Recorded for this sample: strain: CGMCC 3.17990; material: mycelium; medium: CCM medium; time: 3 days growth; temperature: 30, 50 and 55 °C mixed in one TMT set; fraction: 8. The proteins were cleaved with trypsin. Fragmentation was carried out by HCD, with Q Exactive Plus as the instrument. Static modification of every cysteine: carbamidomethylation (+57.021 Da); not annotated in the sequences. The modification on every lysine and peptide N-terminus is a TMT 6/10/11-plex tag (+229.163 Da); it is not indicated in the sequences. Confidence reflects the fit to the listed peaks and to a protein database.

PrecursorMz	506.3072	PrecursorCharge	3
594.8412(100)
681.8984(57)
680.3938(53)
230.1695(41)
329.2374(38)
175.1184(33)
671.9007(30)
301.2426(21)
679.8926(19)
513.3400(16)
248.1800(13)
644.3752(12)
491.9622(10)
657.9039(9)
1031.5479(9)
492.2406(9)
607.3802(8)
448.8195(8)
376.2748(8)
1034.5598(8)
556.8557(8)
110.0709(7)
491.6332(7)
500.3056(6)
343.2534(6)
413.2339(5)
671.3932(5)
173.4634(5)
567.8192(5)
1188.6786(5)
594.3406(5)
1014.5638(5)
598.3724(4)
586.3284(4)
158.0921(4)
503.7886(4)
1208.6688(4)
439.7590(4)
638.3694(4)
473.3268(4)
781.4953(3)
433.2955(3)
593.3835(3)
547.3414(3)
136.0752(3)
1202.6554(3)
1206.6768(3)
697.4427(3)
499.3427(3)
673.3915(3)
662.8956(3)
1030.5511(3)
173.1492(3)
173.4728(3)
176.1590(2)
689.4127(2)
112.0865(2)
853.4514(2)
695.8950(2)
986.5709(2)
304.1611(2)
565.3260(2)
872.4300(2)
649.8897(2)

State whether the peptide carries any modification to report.
No, none to report.

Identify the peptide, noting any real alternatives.
VPLKESTER, probability 0.99

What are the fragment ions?
112.0865: imm R-NH3; 158.0921: y1-NH3; 175.1184: y1; 230.1695: whole tag; 301.2426: a1; 304.1611: y2; 329.2374: b1; 448.8195: b4++; 492.2406: y4; 500.3056: precursor-H2O+++; 513.3400: b5++; 556.8557: b6++; 586.3284: y8-NH3++; 594.8412: y8++; 598.3724: b7-H2O++; 607.3802: b7++; 662.8956: b8-H2O++; 671.9007: b8++; 697.4427: internal PLKE; 1188.6786: y8

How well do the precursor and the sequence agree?
Error -1.9 ppm vs. calculated m/z 506.3082.

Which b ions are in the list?
b1, b4, b5, b6, b7 and b8.

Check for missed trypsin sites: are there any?
Uncut after K4; total 1.